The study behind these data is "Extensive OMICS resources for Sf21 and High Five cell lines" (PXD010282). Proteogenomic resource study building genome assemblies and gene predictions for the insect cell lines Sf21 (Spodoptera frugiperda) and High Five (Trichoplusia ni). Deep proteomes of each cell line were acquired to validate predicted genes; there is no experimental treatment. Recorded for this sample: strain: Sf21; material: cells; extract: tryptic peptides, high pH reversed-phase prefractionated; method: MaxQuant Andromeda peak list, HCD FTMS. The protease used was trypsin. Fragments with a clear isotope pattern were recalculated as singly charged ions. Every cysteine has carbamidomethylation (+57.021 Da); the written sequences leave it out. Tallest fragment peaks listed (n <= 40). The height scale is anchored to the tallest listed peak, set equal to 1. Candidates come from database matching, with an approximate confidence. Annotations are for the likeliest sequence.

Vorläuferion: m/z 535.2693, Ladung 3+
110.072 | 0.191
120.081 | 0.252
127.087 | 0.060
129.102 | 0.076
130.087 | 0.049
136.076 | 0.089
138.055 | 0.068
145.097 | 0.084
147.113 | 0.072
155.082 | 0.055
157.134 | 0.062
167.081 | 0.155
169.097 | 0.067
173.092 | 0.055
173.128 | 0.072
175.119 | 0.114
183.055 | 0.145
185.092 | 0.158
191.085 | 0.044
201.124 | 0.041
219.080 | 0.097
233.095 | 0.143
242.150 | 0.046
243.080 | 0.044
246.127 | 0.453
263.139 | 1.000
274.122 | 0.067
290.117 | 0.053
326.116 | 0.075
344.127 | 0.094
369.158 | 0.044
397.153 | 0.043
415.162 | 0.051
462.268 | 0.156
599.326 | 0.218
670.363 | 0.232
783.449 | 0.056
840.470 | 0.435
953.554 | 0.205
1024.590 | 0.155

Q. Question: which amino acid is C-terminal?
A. The residue is arginine (R).

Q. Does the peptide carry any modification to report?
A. Yes, it carries oxidation on M5.

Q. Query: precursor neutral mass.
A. Take the m/z, subtract 1.00728, multiply what remains by 3, and you get 1602.786 Da.

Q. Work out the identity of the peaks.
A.
y1 +R 175.119
y4 +SLS 462.268
y5 +H 599.326
y6 +A 670.363
y7 +L 783.449
y8 +G 840.470
y9 +L 953.554
y10 +A 1024.590
b2-H2O 243.080
b3-H2O 344.127
b4-H2O 415.162
a2 233.095
int ALG 242.150
int AM(+15.99)A 290.117
immonium H 110.072

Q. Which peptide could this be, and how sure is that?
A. EMTAM(+15.99)ALGLAHSLSR
Confidence: firm, 99%

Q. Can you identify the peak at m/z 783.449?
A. m/z 783.449 represents y7, namely the last 7 residues (LAHSLSR), charge 1+.

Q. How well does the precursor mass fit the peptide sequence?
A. theoretical_mz=535.2692; error=+0.2 ppm.

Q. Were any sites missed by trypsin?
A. No, none.

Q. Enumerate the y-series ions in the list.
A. y1, y4, y5, y6, y7, y8, y9 and y10.